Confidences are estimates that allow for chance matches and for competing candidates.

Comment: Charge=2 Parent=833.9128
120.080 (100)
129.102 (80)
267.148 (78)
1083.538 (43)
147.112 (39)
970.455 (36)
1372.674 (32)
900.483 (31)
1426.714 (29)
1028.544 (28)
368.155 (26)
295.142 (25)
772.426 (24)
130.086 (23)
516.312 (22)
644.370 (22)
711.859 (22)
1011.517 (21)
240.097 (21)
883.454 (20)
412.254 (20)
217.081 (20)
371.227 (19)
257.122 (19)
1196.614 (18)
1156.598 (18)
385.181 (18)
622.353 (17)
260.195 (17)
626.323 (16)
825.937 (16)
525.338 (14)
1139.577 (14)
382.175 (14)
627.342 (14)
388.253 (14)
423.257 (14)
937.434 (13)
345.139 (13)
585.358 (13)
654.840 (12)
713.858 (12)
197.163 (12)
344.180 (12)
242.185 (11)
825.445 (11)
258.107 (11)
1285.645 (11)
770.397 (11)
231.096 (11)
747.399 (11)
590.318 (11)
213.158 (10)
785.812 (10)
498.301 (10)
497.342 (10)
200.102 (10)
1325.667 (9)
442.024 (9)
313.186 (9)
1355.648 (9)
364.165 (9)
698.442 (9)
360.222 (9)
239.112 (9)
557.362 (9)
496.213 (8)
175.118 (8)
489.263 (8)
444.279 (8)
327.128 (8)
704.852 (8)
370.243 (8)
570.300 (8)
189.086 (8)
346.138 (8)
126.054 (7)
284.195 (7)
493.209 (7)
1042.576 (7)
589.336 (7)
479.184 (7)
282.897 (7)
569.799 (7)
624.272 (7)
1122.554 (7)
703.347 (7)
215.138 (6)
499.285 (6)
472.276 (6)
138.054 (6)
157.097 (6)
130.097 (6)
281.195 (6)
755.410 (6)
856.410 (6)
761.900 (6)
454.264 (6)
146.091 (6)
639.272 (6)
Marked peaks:
ion	m/z
y1 +K	147.112
y2 +L	260.195
y3 +Q	388.253
y4 +Q	516.312
y5 +Q	644.370
y6 +Q	772.426
y7 +Q	900.483
y8 +Q	1028.544
y9 +Q	1156.598
y10 +E	1285.645
y11 +S	1372.674
b2 +FF	295.142
b3 +S	382.175
b5 +EQ	639.272
y1-H2O	129.102
y1-NH3	130.086
y3-H2O	370.243
y3-NH3	371.227
y4-H2O	498.301
y4-NH3	499.285
y5-NH3	627.342
y7-NH3	883.454
y8-NH3	1011.517
y9-NH3	1139.577
y11-NH3	1355.648
b3-H2O	364.165
b4-H2O	493.209
a2	267.148
SE-CO internal	189.086
SE internal	217.081
EQ-H2O internal	240.097
QQ internal	257.122
EQ internal	258.107
SEQ-H2O internal	327.128
SEQ internal	345.139
QQQ internal	385.181
immonium F	120.080
Proposed sequence: FFSEQQQQQQQLK
Reliability: 0.99
PTMs: none
Elemental formula: C73H111N21O24
Monoisotopic mass: 1665.8111 Da
Mass error: -0.0 ppm
Share of listed intensity explained: 54%
Bond coverage: 11 of 12
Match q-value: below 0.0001
From protein: Proline rich coiled-coil 2C (PRRC2C, A0A671UYW5)
Protein positions: 2783-2795
Organism: Sparus aurata
Observed mass: 1665.811 Da
Order not fixed by the main ion series: none
Likely also present: KLTEIINTEHENVK [z=2] - b2 242.185, y3 360.222, b4 472.276, y4 489.263, b5 585.358, y5 626.323, b6 698.442, y7 856.410, y8 970.455, b9 1042.576, y9 1083.538, y10 1196.614, y11 1325.667, y12 1426.714

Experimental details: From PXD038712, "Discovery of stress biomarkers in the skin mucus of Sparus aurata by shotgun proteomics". Biological source: Sparus aurata. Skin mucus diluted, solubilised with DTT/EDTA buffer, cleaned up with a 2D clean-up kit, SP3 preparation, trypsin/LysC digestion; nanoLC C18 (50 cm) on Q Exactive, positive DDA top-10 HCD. The sample: material: skin mucus; treatment: hypoxia. enzyme=trypsin. MS instrument: Q Exactive.